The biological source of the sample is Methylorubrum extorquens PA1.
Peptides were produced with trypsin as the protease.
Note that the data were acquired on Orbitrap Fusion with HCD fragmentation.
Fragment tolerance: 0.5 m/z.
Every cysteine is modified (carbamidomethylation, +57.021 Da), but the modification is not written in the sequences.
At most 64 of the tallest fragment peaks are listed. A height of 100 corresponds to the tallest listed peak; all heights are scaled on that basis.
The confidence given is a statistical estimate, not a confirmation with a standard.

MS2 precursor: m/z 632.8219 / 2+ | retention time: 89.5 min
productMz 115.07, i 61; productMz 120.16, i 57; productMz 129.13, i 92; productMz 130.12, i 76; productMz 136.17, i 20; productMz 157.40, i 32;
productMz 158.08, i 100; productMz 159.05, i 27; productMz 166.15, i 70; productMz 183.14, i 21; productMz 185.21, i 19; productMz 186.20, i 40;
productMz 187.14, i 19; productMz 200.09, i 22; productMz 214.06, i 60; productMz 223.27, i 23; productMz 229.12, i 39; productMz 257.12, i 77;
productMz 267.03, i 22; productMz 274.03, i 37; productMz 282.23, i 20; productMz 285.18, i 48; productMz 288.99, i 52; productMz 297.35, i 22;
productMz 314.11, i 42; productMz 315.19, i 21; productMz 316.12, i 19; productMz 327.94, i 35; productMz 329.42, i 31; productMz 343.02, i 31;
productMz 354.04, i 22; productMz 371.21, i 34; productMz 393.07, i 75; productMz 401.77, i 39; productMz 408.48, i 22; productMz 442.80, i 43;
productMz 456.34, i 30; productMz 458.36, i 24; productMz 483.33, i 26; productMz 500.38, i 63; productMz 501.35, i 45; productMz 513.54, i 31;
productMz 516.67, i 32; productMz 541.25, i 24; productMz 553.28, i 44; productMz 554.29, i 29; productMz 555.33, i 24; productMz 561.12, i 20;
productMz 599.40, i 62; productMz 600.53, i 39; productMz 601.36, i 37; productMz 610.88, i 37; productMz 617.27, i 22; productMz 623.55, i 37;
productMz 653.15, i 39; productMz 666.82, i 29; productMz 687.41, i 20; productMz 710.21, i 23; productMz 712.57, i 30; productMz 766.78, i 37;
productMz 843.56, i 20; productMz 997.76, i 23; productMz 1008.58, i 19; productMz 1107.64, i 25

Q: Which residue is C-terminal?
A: Phenylalanine, F.

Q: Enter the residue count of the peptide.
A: 11 amino acid residues.

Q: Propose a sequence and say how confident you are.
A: [+43.0058]-NVGGEVLCKVF (90%)

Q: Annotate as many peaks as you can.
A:
- immonium F, 120.16
- b_1, 158.08
- y_1, 166.15
- a_2, 229.12
- b_2, 257.12
- b_3, 314.11
- b_4-NH3, 354.04
- b_4, 371.21
- y_3, 393.07
- b_5-NH3, 483.33
- b_5, 500.38
- y_4, 553.28
- b_6, 599.40
- prec-H2O^2+, 623.55
- b_7, 712.57
- y_9, 1008.58
- y_10, 1107.64

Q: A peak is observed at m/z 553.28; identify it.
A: m/z 553.28 = y_4; the last 4 residues (CKVF), charge 1+.

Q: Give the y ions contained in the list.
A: y1, y3, y4, y9 and y10.